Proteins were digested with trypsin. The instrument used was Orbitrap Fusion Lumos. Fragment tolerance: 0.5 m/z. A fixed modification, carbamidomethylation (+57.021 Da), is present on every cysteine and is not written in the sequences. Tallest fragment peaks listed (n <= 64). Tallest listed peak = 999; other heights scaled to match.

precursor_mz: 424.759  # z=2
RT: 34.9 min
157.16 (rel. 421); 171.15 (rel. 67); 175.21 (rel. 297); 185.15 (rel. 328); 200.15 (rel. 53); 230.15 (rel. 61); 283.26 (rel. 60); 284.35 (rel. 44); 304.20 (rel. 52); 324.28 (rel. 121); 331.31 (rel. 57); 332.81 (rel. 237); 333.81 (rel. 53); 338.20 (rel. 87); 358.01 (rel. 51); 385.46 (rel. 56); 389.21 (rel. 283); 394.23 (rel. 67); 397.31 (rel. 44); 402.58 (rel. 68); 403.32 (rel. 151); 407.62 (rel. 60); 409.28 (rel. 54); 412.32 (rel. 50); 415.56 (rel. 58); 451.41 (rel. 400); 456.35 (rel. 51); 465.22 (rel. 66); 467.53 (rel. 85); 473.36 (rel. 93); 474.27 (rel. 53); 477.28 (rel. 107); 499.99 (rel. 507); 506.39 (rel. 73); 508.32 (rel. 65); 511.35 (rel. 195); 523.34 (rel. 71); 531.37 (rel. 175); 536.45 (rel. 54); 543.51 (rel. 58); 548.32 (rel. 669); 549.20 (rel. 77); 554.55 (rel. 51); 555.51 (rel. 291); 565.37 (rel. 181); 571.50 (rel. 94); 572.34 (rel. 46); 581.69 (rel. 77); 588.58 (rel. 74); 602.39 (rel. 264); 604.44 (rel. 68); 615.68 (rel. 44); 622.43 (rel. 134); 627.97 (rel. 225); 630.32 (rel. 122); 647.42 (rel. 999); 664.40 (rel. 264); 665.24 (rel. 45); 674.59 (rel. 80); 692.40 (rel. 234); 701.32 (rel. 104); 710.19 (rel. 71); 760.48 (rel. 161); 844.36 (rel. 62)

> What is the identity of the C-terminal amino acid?
Residue: arginine (R).

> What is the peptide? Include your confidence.
ALVARYR (90%)

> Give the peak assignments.
157.16 [a2]; 175.21 [y1]; 185.15 [b2]; 283.26 [y4++]; 332.81 [y5++]; 338.20 [y2]; 389.21 [y6++]; 477.28 [y3-NH3]; 511.35 [b5]; 548.32 [y4-NH3]; 549.20 [y4-NH3 iso1]; 565.37 [y4]; 647.42 [y5-NH3]; 664.40 [y5]; 665.24 [y5 iso1]; 760.48 [y6-NH3]